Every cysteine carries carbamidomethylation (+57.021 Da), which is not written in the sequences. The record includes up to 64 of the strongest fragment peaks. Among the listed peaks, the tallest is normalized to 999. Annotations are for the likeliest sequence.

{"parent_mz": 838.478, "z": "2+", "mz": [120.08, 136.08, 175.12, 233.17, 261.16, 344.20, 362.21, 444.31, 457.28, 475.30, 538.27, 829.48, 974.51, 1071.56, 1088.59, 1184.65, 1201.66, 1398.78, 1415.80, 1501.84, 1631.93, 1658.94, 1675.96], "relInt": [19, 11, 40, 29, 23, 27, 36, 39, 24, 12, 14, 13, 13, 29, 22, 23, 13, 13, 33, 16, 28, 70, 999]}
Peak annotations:
mz,ion
175.12,y1 +R
444.31,y3 +IR
1088.59,y9
1201.66,y10 +I
1415.80,y12 +TI
261.16,b2 +FI
362.21,b3 +T
475.30,b4 +I
1501.84,b13
1071.56,y9-NH3
1184.65,y10-NH3
1398.78,y12-NH3
344.20,b3-H2O
457.28,b4-H2O
233.17,a2
829.48,parent-H2O++
1675.96,parent
120.08,immonium F
Peptide call: FITIINNTLSDIRR, 0.90
Modified residues: none; Protein's organism: Enterobacter cloacae; Observed mass: 1674.941 Da; Order not fixed by the main ion series: F1-I2, N6-D11, I12-R13

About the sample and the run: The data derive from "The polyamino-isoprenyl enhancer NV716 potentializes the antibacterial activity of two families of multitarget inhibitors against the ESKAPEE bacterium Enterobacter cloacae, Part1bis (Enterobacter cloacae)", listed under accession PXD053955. The sample material stems from Enterobacter cloacae. The sample: strain: ATCC 23355; material: cell lysate; extract: streptavidin enrichment of click-labelled proteins. Peptides were generated by digestion with trypsin. MS used: Q Exactive Plus. Note that fragments of known charge are reported as if singly charged.